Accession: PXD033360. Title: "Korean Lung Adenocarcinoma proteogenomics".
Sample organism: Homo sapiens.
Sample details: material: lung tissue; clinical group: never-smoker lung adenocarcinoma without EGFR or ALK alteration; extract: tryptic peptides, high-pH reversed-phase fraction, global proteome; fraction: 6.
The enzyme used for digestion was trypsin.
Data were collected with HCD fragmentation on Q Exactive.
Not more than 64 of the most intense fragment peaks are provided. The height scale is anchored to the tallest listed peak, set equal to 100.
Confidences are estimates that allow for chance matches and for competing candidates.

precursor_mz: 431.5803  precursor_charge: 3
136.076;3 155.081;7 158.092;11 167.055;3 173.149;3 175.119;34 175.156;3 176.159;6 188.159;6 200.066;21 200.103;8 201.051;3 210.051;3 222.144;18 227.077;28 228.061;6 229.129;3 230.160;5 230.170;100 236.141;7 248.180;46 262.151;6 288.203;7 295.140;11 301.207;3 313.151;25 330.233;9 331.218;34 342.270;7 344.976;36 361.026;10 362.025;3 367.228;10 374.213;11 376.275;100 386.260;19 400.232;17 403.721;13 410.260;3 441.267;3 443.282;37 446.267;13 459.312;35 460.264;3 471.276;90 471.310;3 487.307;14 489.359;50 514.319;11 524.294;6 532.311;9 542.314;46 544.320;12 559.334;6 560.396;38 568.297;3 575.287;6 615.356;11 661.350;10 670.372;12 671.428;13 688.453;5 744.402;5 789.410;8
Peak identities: y1 +R (175.12), y3 +QA (374.21), y5 +GI (544.32), y6 +A (615.36), y7 +E (744.40), b5²⁺ (403.72), b6²⁺ +I (460.26), b7²⁺ +Q (524.29), y1-NH3 (158.09), y2-NH3 (229.13), b2-NH3 (532.31), b3-NH3 (661.35), b5-NH3 (789.41), imm Y (136.08), whole tag (230.17)
Shortlist:
1. [+229.1629]-YREAGIQAR [highly likely, 90%]
PTMs: a TMT 6/10/11-plex tag on the N-terminus | Molecular formula: C53[13C]4H94N17[15N]O16 | Calculated monoisotopic mass: 1291.7200 Da | Precursor error: -0.7 ppm | Share of listed intensity explained: 22% | Backbone bonds with an ion: 7 of 8 | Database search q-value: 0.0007 | Source protein: Coiled-coil and C2 domain-containing protein 1B (CC2D1B, Q5T0F9) | Order taken from the database: Y1-R2